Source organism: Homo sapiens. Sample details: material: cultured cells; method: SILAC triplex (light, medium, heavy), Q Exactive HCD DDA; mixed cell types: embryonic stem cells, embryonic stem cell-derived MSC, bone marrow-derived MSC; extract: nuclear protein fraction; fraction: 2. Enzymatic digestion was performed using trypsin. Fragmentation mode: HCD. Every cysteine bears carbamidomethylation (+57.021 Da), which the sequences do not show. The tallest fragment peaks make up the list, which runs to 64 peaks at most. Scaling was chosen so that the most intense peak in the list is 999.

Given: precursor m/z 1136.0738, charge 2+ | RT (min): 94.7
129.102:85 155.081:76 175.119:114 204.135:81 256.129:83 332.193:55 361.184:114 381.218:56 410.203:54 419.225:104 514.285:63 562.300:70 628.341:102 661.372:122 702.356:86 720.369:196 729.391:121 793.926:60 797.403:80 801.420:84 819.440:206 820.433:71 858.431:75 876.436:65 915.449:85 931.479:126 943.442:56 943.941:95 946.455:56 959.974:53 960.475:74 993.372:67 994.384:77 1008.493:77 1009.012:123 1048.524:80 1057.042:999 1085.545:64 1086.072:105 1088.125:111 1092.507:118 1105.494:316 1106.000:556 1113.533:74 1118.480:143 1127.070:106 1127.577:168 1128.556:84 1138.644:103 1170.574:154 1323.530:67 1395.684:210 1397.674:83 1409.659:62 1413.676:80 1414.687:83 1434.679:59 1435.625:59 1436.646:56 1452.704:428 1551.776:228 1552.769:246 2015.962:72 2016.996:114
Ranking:
#1 TGPPGPGGVVGPQGPTGETGPIGER 99%
PTMs: none
Precursor mass error: +1.7 ppm
Share of listed intensity explained: 54%
Bonds covered: 15 of 24
Source protein: Collagen alpha-1(XI) chain (COL11A1, P12107)
Position in protein: 960-984
Taxon: Homo sapiens
Peak labels:
ion	m/z
int(GP)	155.081
y1	175.119
b3	256.129
y3	361.184
b5	410.203
y6	628.341
b9-H2O	702.356
b9	720.369
y7	729.391
b10-H2O	801.420
b10	819.440
y8	858.431
y9	915.449
y20^2+	931.479
y21^2+	959.974
y21^2+ isotope	960.475
y23-NH3^2+	1048.524
y23^2+	1057.042
y24^2+	1085.545
p-H2O^2+	1127.070
p-H2O^2+ isotope	1127.577
y12	1170.574
y14	1395.684
y15-H2O	1434.679
y15	1452.704
y16	1551.776
y16 isotope	1552.769